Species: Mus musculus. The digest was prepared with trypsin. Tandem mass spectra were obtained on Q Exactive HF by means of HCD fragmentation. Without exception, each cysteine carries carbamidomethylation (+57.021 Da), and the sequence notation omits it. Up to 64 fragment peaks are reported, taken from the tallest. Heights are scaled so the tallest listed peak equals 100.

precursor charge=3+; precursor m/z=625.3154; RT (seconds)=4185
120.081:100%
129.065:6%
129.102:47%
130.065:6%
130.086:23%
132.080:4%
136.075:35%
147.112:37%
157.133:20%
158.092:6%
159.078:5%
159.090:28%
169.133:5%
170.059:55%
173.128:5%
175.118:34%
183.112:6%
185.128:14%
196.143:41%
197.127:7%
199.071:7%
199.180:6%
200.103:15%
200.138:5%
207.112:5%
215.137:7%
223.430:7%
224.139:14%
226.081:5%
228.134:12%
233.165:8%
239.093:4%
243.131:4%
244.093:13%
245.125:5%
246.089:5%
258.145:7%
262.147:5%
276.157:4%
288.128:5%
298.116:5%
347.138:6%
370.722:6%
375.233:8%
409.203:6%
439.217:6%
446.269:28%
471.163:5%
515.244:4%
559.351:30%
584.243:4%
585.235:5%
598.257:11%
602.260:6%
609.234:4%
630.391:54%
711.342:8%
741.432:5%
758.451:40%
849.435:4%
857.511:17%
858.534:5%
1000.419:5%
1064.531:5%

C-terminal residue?
Arginine (R)

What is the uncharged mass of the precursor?
1872.924 Da, which is the difference m/z − 1.00728 multiplied by 3.

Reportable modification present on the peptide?
None.

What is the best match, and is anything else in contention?
ENMNLSEAQVQALALSR
Estimated confidence: 0.99
Alternative assignments: n/a

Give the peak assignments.
630.391 -> y6 | 758.451 -> y7 | 175.118 -> y1 | 559.351 -> y5 | 446.269 -> y4 | 857.511 -> y8 | 244.093 -> b2 | 375.233 -> y3 | 602.260 -> b5 | 158.092 -> y1-NH3 | 347.138 -> a3 | 370.722 -> y7-H2O²⁺ | 741.432 -> y7-NH3 | 1000.419 -> b9-NH3 | 471.163 -> b4-H2O | 262.147 -> y2 | 245.125 -> y2-NH3 | 226.081 -> b2-H2O | 585.235 -> b5-NH3 | 584.243 -> b5-H2O

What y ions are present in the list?
y1, y2, y3, y4, y5, y6, y7 and y8.

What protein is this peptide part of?
Transcriptional regulator ATRX (Atrx, Q61687), residues 2343 to 2359.